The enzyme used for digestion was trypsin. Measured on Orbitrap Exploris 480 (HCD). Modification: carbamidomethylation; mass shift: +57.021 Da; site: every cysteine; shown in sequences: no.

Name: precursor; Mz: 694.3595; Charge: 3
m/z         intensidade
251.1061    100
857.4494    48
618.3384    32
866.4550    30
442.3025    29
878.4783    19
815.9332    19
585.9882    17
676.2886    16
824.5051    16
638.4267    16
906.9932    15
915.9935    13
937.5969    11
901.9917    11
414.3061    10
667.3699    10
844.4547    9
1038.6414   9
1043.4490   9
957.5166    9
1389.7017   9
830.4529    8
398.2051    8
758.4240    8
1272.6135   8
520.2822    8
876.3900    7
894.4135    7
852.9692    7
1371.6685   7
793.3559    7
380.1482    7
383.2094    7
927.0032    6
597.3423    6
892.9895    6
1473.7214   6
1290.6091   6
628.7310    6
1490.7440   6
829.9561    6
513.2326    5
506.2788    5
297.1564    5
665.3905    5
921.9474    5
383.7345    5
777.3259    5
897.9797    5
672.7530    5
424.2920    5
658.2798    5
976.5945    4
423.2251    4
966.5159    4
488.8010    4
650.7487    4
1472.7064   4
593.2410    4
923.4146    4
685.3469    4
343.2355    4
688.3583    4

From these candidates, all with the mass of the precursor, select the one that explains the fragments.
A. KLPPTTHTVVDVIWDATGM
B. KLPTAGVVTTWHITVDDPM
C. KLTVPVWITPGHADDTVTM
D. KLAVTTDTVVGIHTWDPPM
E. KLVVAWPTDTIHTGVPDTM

Answer: C
Matched b and y ion counts: 2 for A, 1 for B, 14 for C, 2 for D and 3 for E.

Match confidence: 0.99
Peak identities: 251.1061 -> y2, 343.2355 -> b3, 383.2094 -> internal-PVW, 414.3061 -> a4, 424.2920 -> b4-H2O, 442.3025 -> b4, 597.3423 -> internal-PVWIT, 638.4267 -> b6, 665.3905 -> b12++, 688.3583 -> parent-H2O+++, 758.4240 -> b14++, 815.9332 -> b15++, 824.5051 -> b7, 857.4494 -> b16-H2O++, 866.4550 -> b16++, 906.9932 -> b17-H2O++, 915.9935 -> b17++, 937.5969 -> b8, 957.5166 -> b18-H2O++, 966.5159 -> b18++, 1038.6414 -> b9, 1043.4490 -> y10